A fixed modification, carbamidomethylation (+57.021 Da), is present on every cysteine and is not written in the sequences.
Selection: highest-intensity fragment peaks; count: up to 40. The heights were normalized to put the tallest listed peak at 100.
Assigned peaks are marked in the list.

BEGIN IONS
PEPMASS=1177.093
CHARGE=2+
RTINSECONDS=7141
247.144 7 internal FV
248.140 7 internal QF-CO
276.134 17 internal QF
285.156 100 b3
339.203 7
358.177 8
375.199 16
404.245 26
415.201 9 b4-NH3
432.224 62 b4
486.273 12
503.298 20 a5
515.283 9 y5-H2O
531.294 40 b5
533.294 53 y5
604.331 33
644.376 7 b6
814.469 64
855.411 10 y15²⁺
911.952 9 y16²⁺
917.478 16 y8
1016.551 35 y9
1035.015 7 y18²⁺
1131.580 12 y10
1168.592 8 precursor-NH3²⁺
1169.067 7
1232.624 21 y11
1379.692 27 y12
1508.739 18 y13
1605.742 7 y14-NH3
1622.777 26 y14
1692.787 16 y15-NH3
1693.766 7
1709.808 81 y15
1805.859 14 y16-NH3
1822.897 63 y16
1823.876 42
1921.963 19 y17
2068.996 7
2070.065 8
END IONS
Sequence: GVQFVISNEFTDVNNRPTTSK, 0.99
Chemical formula: C102H161N29O35 | Monoisotopic mass: 2352.1710 Da | Bond coverage: 12 of 20 | Source protein: CUB_2 domain-containing protein (B0024.4, Q17420) | Location: 228-248 | Precursor neutral mass: 2352.171 Da | Residues whose order the peaks leave open: G1-Q3, N14-R16, P17-K21

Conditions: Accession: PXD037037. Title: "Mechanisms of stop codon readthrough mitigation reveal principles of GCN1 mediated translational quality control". Species in the dataset: Caenorhabditis elegans and Homo sapiens. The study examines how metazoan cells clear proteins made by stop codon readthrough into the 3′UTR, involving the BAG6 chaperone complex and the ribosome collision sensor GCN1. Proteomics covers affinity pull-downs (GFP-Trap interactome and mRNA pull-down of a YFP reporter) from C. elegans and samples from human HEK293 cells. Enzymatic digestion was performed using trypsin. Instrument used: Q Exactive HF. Fragmentation used: HCD.